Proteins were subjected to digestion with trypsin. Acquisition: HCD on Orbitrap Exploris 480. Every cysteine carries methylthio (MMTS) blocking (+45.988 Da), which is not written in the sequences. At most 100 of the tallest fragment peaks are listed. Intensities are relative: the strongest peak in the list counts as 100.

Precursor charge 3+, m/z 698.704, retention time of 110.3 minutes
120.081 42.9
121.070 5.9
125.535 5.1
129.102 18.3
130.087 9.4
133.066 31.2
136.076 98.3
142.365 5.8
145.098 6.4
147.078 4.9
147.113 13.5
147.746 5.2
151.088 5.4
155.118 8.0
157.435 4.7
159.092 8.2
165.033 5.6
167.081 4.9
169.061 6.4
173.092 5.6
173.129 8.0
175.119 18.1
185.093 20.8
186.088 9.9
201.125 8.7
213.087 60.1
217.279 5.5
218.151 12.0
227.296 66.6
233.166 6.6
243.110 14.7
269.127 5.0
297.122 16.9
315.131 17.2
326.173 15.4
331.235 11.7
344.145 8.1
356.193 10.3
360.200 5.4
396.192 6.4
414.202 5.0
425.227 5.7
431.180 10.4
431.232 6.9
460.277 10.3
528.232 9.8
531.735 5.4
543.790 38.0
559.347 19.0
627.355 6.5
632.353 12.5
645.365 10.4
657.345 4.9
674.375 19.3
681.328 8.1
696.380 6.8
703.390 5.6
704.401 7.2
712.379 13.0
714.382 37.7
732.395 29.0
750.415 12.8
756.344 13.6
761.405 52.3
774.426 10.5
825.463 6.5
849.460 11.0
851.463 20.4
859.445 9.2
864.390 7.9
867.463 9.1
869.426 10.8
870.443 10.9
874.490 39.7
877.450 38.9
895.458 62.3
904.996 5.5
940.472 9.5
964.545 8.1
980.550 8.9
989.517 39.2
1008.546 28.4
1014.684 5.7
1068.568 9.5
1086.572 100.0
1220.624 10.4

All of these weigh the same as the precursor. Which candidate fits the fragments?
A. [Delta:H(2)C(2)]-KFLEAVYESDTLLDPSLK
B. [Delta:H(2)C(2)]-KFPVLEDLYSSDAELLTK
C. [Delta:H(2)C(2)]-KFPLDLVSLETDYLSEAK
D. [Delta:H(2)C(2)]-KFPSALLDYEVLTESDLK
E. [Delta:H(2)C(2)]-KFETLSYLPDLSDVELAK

Answer: E ([Delta:H(2)C(2)]-KFETLSYLPDLSDVELAK). Match counts for b and y ions: 2 for A, 2 for B, 4 for C, 2 for D and 18 for E.

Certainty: fairly high, 90%
Matched peaks: 1086.572 [y10], 136.076 [immonium Y], 895.458 [b7], 213.087 [int(PD)], 761.405 [y7], 120.081 [immonium F], 874.490 [y8], 989.517 [y9], 877.450 [b7-H2O], 543.790 [y10²⁺], 714.382 [b6-H2O], 732.395 [b6], 1008.546 [b8], 185.093 [int(PD-CO)], 674.375 [y6], 559.347 [y5], 129.102 [y1-H2O], 326.173 [int(LPD)], 147.113 [y1], 218.151 [y2], 331.235 [y3], 431.180 [int(DLSD)], 645.365 [b5], 1220.624 [b10], 460.277 [y4], 528.232 [int(PDLSD)], 1068.568 [y10-H2O], 130.087 [y1-NH3], 867.463 [a7], 980.550 [a8], 201.125 [y2-NH3], 344.145 [int(DVE)], 155.118 [b1], 704.401 [a6], 431.232 [b3], 627.355 [b5-H2O], 414.202 [b3-NH3], 657.345 [y6-NH3]